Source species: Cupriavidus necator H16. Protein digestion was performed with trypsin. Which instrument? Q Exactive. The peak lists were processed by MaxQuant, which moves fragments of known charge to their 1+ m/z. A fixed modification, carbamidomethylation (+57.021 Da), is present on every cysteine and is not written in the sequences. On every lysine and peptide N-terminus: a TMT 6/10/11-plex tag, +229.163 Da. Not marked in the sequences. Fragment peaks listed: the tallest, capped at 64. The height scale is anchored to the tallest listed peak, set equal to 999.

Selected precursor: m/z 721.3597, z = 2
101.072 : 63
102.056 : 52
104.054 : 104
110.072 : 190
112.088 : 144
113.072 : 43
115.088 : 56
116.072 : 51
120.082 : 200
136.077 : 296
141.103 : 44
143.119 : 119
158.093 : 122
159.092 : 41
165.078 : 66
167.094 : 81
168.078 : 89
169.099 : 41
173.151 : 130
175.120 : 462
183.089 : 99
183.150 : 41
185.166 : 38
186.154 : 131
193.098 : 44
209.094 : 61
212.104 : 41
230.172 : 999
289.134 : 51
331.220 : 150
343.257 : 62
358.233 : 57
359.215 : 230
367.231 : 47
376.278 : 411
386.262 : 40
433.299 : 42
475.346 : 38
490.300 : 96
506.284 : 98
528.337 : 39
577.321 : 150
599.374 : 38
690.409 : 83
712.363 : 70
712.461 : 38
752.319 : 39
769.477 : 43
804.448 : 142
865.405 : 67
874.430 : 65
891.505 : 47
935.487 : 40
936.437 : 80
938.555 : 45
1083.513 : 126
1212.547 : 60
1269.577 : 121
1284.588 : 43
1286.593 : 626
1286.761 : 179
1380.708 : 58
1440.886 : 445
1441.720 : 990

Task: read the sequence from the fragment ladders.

The precursor has m/z 721.3597 and charge 2+, which gives a neutral mass of 1440.705 Da.

y ladder as read from the C-terminus, with water plus a proton (19.018) as the base:
y1 175.120: +156.102 = R
y ion 752.319: +577.199 = residues not identified by this step
y ion 865.405: +113.086 = L/I
y ion 936.437: +71.032 = A
y ion 1083.513: +147.076 = F
Beyond the last y ion, up to the whole peptide (MH+): 358.20 = E with the terminal +229.16

b ladder, read from the N-terminal end, beginning with a proton (1.007):
b1 359.215: +358.208 = E with the terminal +229.16
b2 506.284: +147.069 = F
b3 577.321: +71.037 = A
b4 690.409: +113.088 = L/I
b5 804.448: +114.039 = N
b6 935.487: +131.039 = M

Across the two ladders, b 935.487 to the complement of y 175.120: 332.11 = residues not identified by this step

Putting the steps together: EFALNM[332.11]R. This is not a full sequence. Leu and Ile weigh the same, so both are written L.

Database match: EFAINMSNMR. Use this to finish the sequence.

- SNM: calculated 332.115, observed 332.11
The peptide's calculated mass is 1440.706 Da.

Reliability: 0.99
Annotation: y1 at 175.120; y6 at 752.319; y7 at 865.405; y8 at 936.437; y9 at 1083.513; b1 at 359.215; b2 at 506.284; b3 at 577.321; b4 at 690.409; b5 at 804.448; b6 at 935.487; y1-17 at 158.093; y2-17 at 289.134; a1 at 331.220; precursor-18^2 at 712.363; precursor at 1441.720; imm E at 102.056; imm M at 104.054; imm R-17 at 112.088; imm F at 120.082; intact tag at 230.172